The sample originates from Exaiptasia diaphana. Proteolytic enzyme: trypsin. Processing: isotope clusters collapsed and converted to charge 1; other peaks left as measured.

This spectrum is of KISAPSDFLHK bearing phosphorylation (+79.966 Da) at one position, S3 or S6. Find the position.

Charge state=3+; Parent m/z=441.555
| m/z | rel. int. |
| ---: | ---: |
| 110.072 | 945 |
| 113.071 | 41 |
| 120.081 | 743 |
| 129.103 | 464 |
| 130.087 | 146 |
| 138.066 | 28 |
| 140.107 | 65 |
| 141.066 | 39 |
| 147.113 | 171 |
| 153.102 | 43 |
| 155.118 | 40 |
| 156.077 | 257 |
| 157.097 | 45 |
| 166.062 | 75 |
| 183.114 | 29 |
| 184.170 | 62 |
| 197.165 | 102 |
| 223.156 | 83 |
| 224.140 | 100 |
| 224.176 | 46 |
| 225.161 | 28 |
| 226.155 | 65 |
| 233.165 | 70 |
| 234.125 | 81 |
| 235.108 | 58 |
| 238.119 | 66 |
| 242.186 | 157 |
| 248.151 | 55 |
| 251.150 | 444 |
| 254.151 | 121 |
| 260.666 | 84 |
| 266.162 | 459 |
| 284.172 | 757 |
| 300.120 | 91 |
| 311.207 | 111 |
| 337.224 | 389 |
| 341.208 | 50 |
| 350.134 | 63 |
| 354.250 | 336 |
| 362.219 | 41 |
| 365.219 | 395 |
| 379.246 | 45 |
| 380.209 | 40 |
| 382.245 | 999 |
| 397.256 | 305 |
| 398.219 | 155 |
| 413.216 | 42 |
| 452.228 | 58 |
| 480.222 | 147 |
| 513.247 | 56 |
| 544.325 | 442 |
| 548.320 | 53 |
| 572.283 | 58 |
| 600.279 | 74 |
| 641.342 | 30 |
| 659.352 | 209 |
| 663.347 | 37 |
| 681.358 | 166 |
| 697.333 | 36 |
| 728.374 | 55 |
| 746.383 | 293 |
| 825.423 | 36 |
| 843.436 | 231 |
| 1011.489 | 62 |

A modification at S3 accounts for b4 at 480.222, y6 at 746.383 and y7 at 843.436, whereas one at S6 does not. The peptide is KIS(+79.97)APSDFLHK; the site is S3.

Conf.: 99%
Explained peaks:
382.245 → b4-H3PO4
110.072 → imm(H)
284.172 → y2
120.081 → imm(F)
129.103 → y1-H2O
266.162 → y2-H2O
251.150 → internal LH
544.325 → y4
397.256 → y3
746.383 → y6
843.436 → y7
659.352 → y5
147.113 → y1
681.358 → b7-H3PO4
242.186 → b2
398.219 → internal FLH
480.222 → b4
130.087 → y1-NH3
311.207 → b3-H3PO4
300.120 → internal PSD
223.156 → internal LH-CO
350.134 → internal SDF
452.228 → a4
513.247 → internal DFLH
728.374 → y6-H2O
224.176 → b2-H2O
379.246 → y3-H2O
413.216 → y7-H2O++
825.423 → y7-H2O
697.333 → internal PSDFLH
641.342 → y5-H2O
225.161 → b2-NH3